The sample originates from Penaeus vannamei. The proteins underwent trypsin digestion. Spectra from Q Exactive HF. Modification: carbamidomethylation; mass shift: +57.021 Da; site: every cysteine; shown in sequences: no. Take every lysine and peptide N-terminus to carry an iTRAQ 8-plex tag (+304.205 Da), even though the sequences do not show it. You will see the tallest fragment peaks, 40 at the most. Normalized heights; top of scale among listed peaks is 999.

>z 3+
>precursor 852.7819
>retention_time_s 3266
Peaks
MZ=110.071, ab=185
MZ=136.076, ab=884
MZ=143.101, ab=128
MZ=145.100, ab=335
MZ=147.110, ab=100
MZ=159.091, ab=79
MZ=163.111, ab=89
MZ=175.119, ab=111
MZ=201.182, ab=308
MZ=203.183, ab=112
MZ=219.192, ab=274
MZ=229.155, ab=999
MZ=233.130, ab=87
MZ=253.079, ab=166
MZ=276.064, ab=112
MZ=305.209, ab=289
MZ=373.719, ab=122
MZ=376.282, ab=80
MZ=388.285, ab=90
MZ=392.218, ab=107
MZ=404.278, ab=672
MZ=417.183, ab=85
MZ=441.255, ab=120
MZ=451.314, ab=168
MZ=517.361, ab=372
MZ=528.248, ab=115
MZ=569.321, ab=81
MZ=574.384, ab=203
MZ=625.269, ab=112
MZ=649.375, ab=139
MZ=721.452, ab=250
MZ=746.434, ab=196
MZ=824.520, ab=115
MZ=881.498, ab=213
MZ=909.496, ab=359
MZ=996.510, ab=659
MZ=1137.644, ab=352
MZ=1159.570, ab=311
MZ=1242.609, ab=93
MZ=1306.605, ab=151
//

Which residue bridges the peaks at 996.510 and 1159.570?
Observed 163.060, residue mass 163.063, matched to tyrosine (Y).

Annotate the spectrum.
229.16 y2 +PL | 392.22 y3 +Y | 824.52 y4 +K | 1137.64 y7 +PTD | 569.32 y7²⁺ | 404.28 b1 +V | 517.36 b2 +L | 574.38 b3 +G | 721.45 b4 +F | 881.50 b5 +C | 996.51 b6 +D | 1159.57 b7 +Y | 1306.61 b8 +M(ox) | 1242.61 b8-CH4SO | 376.28 a1 | 276.06 int. CD | 649.38 int. TDK | 746.43 int. PTDK | 909.50 int. PTDKY | 136.08 immonium Y | 305.21 tag ion

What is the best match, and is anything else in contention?
VLGFCDYM(ox)LPTDKYPL, probability 99%

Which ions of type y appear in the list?
y2, y3, y4 and y7.